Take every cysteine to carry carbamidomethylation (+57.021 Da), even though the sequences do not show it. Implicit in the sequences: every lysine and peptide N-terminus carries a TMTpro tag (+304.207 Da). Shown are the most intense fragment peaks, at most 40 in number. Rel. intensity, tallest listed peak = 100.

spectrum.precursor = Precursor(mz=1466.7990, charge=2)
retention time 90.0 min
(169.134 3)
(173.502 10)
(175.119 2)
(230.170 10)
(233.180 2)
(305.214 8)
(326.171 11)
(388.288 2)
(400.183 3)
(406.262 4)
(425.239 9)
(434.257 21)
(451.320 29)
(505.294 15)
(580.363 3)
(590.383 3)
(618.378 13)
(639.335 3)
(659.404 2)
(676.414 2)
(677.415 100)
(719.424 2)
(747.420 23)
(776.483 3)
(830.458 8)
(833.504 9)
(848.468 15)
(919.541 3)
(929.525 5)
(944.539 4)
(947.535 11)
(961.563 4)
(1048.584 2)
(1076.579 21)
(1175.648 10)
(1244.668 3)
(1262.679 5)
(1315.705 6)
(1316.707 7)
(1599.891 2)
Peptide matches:
1) EALETVEVSAPVEVVDQGVPEK | almost certain
Formula: C117[13C]14H216N26[15N]4O44
Mass error: -3.5 ppm
Neutral mass: 2931.583 Da
Order not shown by the fragments: P11-D16
Fragment matches:
451.320: y1+
580.363: y2+
677.415: y3+
776.483: y4+
833.504: y5+
961.563: y6+
1599.891: y12+
434.257: b1+
505.294: b2+
618.378: b3+
747.420: b4+
848.468: b5+
947.535: b6+
1076.579: b7+
1175.648: b8+
1262.679: b9+
659.404: y3-H2O+
944.539: y6-NH3+
830.458: b5-H2O+
929.525: b6-H2O+
1244.668: b9-H2O+
1315.705: b10-H2O+
406.262: a1+
590.383: a3+
719.424: a4+
919.541: a6+
1048.584: a7+
326.171: int PVE
400.183: int VDQG
425.239: int PVEV
639.335: int PVEVVD
305.214: whole tag
1316.707: b10-H2O+ iso1

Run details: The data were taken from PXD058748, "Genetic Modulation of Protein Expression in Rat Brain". Biological source: Rattus norvegicus. Sample details: material: whole brain. Protein digestion was performed with trypsin. Spectra were recorded on Orbitrap Fusion using HCD fragmentation.